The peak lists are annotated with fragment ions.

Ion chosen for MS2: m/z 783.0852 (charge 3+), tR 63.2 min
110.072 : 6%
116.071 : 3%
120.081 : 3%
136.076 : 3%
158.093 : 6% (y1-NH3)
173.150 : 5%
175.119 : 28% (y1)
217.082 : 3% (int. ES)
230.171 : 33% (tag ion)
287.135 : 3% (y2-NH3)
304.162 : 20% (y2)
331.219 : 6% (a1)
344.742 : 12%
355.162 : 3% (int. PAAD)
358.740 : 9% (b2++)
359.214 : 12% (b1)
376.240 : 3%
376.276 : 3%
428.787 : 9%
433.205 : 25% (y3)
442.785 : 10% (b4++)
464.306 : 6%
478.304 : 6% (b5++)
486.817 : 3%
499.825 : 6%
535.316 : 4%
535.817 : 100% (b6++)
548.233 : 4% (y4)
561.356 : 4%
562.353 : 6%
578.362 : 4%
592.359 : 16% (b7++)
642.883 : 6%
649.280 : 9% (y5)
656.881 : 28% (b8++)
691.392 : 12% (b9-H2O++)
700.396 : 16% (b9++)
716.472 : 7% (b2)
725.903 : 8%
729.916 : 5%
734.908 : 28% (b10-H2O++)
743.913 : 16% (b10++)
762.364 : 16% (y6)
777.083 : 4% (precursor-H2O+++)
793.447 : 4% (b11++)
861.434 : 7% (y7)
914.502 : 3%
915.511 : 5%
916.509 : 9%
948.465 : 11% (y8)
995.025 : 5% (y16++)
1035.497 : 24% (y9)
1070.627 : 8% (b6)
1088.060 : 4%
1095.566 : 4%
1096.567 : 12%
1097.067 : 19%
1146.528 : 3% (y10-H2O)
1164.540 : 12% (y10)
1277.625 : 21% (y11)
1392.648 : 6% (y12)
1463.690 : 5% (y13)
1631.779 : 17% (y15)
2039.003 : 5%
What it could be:
  (tmt)-EK(tmt)PAADLESSVLTDEER, probability 99%
Monoisotopic mass: 2346.2320 Da
Mass error: +0.7 ppm
Explained intensity: 77%
Bonds covered: 15 of 16
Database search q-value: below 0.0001
Protein match: Replication factor C subunit 1 (Gnf1, P35600)
Position in protein: 185-201
Protein's organism: Drosophila melanogaster
Observed mass: 2346.234 Da
Residues the ladder does not order: P3-A4

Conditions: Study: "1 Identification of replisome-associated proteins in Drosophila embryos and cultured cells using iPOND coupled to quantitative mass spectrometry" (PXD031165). Material from Drosophila melanogaster was analysed. EdU pulse (about 10 min) or thymidine chase (30 min), formaldehyde fixation, click biotinylation, streptavidin capture; trypsin digestion, TMT10plex labelling, MudPIT LC-MS/MS on Exploris 480 (embryos) or Q Exactive HF (S2 cells), Proteome Discoverer search results. The sample: extract: iPOND streptavidin pull-down of EdU-labelled nascent chromatin; multiplexed conditions: EdU pulse and thymidine chase replicates. Enzyme: trypsin. The peptide ions were fragmented by HCD.